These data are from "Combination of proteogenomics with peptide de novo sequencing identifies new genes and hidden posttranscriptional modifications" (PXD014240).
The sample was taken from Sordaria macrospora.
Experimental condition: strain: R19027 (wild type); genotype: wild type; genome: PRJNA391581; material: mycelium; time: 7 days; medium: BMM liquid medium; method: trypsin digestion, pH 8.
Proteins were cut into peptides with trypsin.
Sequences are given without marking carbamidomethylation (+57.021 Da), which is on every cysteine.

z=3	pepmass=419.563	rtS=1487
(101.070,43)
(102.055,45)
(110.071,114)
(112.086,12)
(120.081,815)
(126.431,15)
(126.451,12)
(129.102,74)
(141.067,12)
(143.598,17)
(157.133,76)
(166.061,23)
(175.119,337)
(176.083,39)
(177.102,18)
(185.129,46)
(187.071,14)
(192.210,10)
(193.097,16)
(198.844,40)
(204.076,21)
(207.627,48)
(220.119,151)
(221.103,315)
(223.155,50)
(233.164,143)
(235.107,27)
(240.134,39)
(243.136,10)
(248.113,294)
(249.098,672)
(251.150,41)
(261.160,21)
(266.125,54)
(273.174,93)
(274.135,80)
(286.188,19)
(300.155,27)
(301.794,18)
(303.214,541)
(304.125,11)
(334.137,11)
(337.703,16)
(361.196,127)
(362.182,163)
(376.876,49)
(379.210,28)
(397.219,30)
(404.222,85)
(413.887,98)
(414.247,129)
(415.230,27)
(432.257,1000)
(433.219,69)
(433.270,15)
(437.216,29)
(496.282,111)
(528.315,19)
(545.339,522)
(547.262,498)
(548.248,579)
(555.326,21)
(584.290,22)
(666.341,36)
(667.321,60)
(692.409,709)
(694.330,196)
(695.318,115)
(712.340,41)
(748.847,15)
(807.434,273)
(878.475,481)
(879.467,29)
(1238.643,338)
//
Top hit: QHIADFLEKR
Match confidence: secure, 99%
Modifications: none; Theoretical neutral mass: 1255.6673 Da; Share of listed intensity explained: 86%; Backbone bonds with an ion: 9 of 9; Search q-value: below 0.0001; From protein: Glutamate pyruvate transaminase (SMACR_06144, A0A8S8ZJI5); Protein's organism: Sordaria macrospora; Precursor neutral mass: 1255.667 Da; Order not shown by the fragments: none
Peak labels: 101.070: a1, 102.055: imm. E, 110.071: imm. H, 112.086: imm. R-NH3, 120.081: imm. F, 143.598: y2-NH3++, 157.133: int IA-CO, 175.119: y1, 185.129: int IA, 187.071: int AD, 207.627: y3-H2O++, 223.155: int HI-CO, 233.164: int FL-CO, 248.113: b2-H2O, 249.098: b2-NH3, 251.150: int HI, 261.160: int FL, 266.125: b2, 273.174: y4++, 274.135: b5-H2O++, 286.188: y2-NH3, 300.155: int IAD, 303.214: y2, 334.137: int ADF, 337.703: y5-H2O++, 361.196: b3-H2O, 362.182: b3-NH3, 376.876: y9+++, 379.210: b3, 404.222: y6++, 413.887: precursor-NH3+++, 414.247: y3-H2O, 415.230: y3-NH3, 432.257: y3, 433.219: b4-NH3, 437.216: int HIAD, 496.282: y8++, 528.315: y4-NH3, 545.339: y4, 547.262: b5-H2O, 548.248: b5-NH3, 692.409: y5, 694.330: b6-H2O, 695.318: b6-NH3, 712.340: b6, 807.434: y6, 878.475: y7